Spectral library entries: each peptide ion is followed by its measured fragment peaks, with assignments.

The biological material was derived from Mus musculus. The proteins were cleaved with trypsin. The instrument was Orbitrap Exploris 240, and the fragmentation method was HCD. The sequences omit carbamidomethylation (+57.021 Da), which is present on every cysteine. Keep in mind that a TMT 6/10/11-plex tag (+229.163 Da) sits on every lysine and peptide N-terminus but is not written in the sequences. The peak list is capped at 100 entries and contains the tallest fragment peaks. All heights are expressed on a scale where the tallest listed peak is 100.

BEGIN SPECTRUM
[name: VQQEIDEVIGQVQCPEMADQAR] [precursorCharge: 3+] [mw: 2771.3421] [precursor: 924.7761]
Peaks
	110.0697;18.0
	119.0618;3.2
	119.1728;2.1
	120.0790;4.6
	133.0411;3.6 <immonium C(cam)>
	136.0736;5.1
	146.0903;3.4
	158.0900;3.2 <y1-NH3>
	169.0579;5.8
	171.1102;4.0 <int(IG)>
	175.1163;14.8 <y1>
	183.1097;5.7
	186.0844;16.1 <int(GQ)>
	188.1363;3.2
	199.1044;4.0 <int(PE-CO)>
	200.1359;3.1 <int(QV-CO)>
	201.1199;2.3 <int(ID-CO)>
	217.0784;2.7 <int(DE-CO)>
	225.0945;2.4
	227.0990;8.8 <int(PE)>
	228.1307;6.5 <int(QV)>
	229.1144;6.8 <int(ID)>
	229.1253;2.2 <y2-NH3>
	230.1663;15.5 <whole tag>
	240.1303;2.8
	243.0872;2.1
	245.0729;15.3 <int(DE)>
	246.1520;4.3 <y2>
	248.1760;5.6
	258.1036;2.1 <int(QE)>
	285.1508;3.9 <int(GQV)>
	289.0918;4.3 <int(QC)>
	299.1664;8.3 <int(IGQ)>
	301.2382;3.0 <a1>
	310.1461;4.9
	329.2334;6.4 <b1>
	338.1406;13.7
	344.1397;2.2 <int(DEV)>
	357.1821;3.3 <y3-NH3>
	357.6974;12.2
	358.1370;3.7 <int(PEM)>
	358.1551;4.6 <int(EID)>
	374.2087;31.9 <y3>
	376.2699;7.3
	387.1268;6.8 <int(CPE)>
	414.2387;8.3
	429.1725;2.8 <int(PEMA)>
	451.2228;4.0
	457.2899;14.3 <b2>
	459.2048;4.3 <y8(2+)>
	471.7508;4.6
	472.2081;2.6 <y4-NH3>
	489.2336;8.1 <y4>
	498.1573;3.4
	536.2714;5.9
	544.1973;5.1 <int(PEMAD)>
	557.3521;2.7 <a3>
	560.2696;10.7 <y5>
	562.3467;2.5
	580.2608;5.0
	585.3459;19.5 <b3>
	594.2424;2.9 <y10-H2O(2+)>
	686.3901;6.4 <a4>
	691.3068;18.9 <y6>
	697.3612;2.4 <b4-NH3>
	710.3945;2.2
	714.3857;57.0 <b4>
	721.4126;2.1
	767.4147;2.1
	799.4744;3.9 <a5>
	820.3470;6.1 <y7>
	827.4681;27.8 <b5>
	890.5146;2.3
	900.3754;4.9 <y8-NH3>
	917.3981;66.7 <y8>
	942.4932;55.7 <b6>
	1039.5253;3.0
	1043.5388;12.9 <a7>
	1059.4187;2.6 <y9-H2O>
	1060.4049;3.1 <y9-NH3>
	1070.5352;2.8
	1071.5332;100.0 <b7>
	1077.4264;28.6 <y9>
	1142.6062;8.0 <a8>
	1152.5907;2.7 <b8-H2O>
	1153.5931;3.1 <b8-H2O isotope>
	1170.5997;51.9 <b8>
	1187.4749;5.1 <y10-H2O>
	1188.4589;16.1 <y10-NH3>
	1201.6917;3.2
	1202.6992;3.7
	1205.4821;28.7 <y10>
	1283.6833;9.5 <b9>
	1304.5485;11.3 <y11>
	1340.7013;5.4 <b10>
	1433.6177;2.5
	1468.7626;3.0 <b11>
	1472.6064;2.7 <y13-NH3>
	1489.6243;11.0 <y13>
	1602.7106;3.9 <y14>
END SPECTRUM
Estimated confidence: 99%

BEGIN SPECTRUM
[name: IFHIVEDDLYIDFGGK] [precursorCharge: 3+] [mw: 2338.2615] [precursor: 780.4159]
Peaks
	110.0698;19.0 <immonium H>
	114.8032;2.1
	120.0790;15.7 <immonium F>
	136.0737;20.9 <immonium Y>
	144.0215;2.0
	150.3664;1.9
	159.0892;3.3
	169.0950;2.0
	173.0897;2.1
	175.1164;2.8
	176.1567;3.1
	196.7182;1.9
	197.1250;2.8
	201.1202;5.7 <int(VE-CO)>
	217.0965;1.9
	226.1017;2.1
	228.0974;4.5
	228.1072;6.6
	229.1147;8.7 <int(VE)>
	229.1895;2.0
	230.1665;27.3 <whole tag>
	230.1740;2.5
	235.1037;2.7
	237.9247;2.0
	242.1567;2.3
	248.1765;10.2
	249.1559;3.1
	256.5151;2.2
	276.2029;2.1
	285.1303;2.2 <int(FH)>
	297.4680;2.0
	300.1926;6.9
	314.1897;33.7 <b3(2+)>
	315.2546;3.8 <a1>
	320.1906;2.0
	330.2657;2.5
	343.2484;6.2 <b1>
	344.1391;3.8 <int(VED)>
	356.7332;5.7
	358.1739;3.2
	360.0977;5.4 <int(EDD)>
	370.2291;2.7
	370.7308;22.4 <b4(2+)>
	376.2698;18.8 <y1>
	376.2886;2.4
	392.1740;2.9 <int(DLY)>
	398.2117;3.1 <int(FHI)>
	406.2669;5.0
	420.2641;14.0 <b5(2+)>
	429.2097;4.1
	433.2906;10.1 <y2>
	459.1646;7.6 <int(VEDD)>
	473.3207;3.5
	484.7837;14.2 <b6(2+)>
	488.2441;2.0
	489.3083;3.7
	489.3529;3.6
	490.3123;57.5 <y3>
	542.2968;15.6 <b7(2+)>
	572.2465;2.2
	575.3644;3.1
	590.2969;1.9
	590.8047;5.6 <b8-H2O(2+)>
	599.3087;2.6
	599.3783;6.4 <a3>
	599.8093;100.0 <b8(2+)>
	627.3714;57.5 <b3>
	636.3715;2.6
	637.3770;37.7 <y4>
	642.3544;2.6
	656.3508;8.2 <b9(2+)>
	665.3731;4.6
	710.3821;2.6
	712.4581;5.6 <a4>
	740.4525;24.1 <b4>
	752.4017;42.2 <y5>
	763.2687;2.2
	810.7529;3.1
	839.5208;7.5 <b5>
	862.4476;2.3
	865.4831;19.2 <y6>
	880.3472;2.2
	916.5533;2.6
	953.5085;3.0
	963.4663;2.8
	1028.5428;9.6 <y7>
	1030.5435;2.2
	1198.6115;16.4 <b8>
	1311.7006;4.8 <b9>
	1457.6965;2.4
END SPECTRUM
Estimated confidence: 99%

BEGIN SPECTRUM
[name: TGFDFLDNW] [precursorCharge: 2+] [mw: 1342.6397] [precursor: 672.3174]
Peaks
	120.0790;24.0 <immonium F>
	132.0786;2.9
	159.0894;17.9 <immonium W>
	185.0533;2.6
	188.0676;19.4
	205.0935;5.3 <y1>
	213.0462;2.4
	228.1000;5.1
	228.1089;4.1
	230.1666;6.3 <whole tag>
	230.3190;2.7
	241.8210;2.2
	246.0505;2.2
	262.8138;2.5
	284.0981;3.4
	284.1656;2.5
	285.0822;5.2
	302.1085;7.7 <y2-NH3>
	331.2122;3.5 <b1>
	335.9814;2.7
	342.8905;2.8
	388.2332;3.6 <b2>
	449.5371;2.7
	501.6487;2.8
	507.3040;5.0 <a3>
	535.3000;6.0 <b3>
	578.3398;4.2
	650.2771;3.3
	650.3239;100.0 <b4>
	666.6342;3.0
	769.3954;10.8 <a5>
	797.3895;27.1 <b5>
	801.1100;2.5
	910.4728;4.6 <b6>
	1025.4966;5.4 <b7>
	1119.9900;2.9
	1183.1194;2.7
	1258.7528;2.7
END SPECTRUM
Estimated confidence: 99%

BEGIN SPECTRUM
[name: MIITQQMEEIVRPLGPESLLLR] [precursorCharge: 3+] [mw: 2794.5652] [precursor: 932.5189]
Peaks
	120.0790;17.1
	136.0737;14.8
	137.1323;8.3
	158.0900;12.8 <y1-NH3>
	175.1162;62.1 <y1>
	177.7300;9.3
	183.1466;12.5
	191.7123;9.2
	199.1771;15.1
	210.2113;9.2
	228.1003;12.9
	228.1084;15.6
	230.1110;8.7 <int(TQ)>
	230.1662;82.6 <whole tag>
	230.1737;9.0
	244.2455;9.6
	271.1722;12.4 <y2-NH3>
	333.2105;30.8 <a1>
	361.2046;62.9 <b1>
	376.2700;20.0
	393.2186;13.0
	408.7407;9.5
	409.2418;10.6
	433.2900;10.3
	446.2932;28.3 <a2>
	472.7673;16.1
	473.2950;10.5
	474.2872;51.1 <b2>
	477.2454;9.4
	587.3698;62.3 <b3>
	601.3930;37.9 <y5>
	673.4767;10.4
	688.4161;31.5 <b4>
	718.3738;15.0
	731.9463;15.2 <y13(2+)>
	746.0774;10.8
	796.4645;18.1 <y14(2+)>
	816.4705;29.2 <b5>
	851.9535;11.8
	881.4377;13.5
	884.5060;23.9 <y8>
	926.5113;11.2 <y16(2+)>
	927.5080;17.8 <b6-NH3>
	944.5272;25.7 <b6>
	981.2644;10.5
	982.0195;13.5 <y17-NH3(2+)>
	997.5876;12.2 <y9>
	1054.5596;12.6 <y18(2+)>
	1075.5698;18.0 <b7>
	1088.0745;12.9
	1094.6395;76.7 <y10>
	1098.0774;13.6 <b17(2+)>
	1098.5763;25.2 <b17(2+) isotope>
	1105.0890;14.5 <y19(2+)>
	1105.5934;40.9
	1127.5897;15.0
	1142.0859;22.1
	1161.6244;24.0 <y20(2+)>
	1198.6342;15.5
	1204.6150;10.8 <b8>
	1218.1685;31.7 <y21(2+)>
	1226.5890;9.9
	1255.1750;12.3
	1283.6970;13.6
	1284.1805;18.6
	1298.6888;11.1
	1312.2094;14.2
	1319.2103;20.6
	1319.7040;56.6
	1320.2047;100.0
	1333.6492;18.8 <b9>
	2007.0406;15.3
	2339.9143;10.0
	2382.1689;11.9
	2572.6555;13.6
END SPECTRUM
Estimated confidence: 99%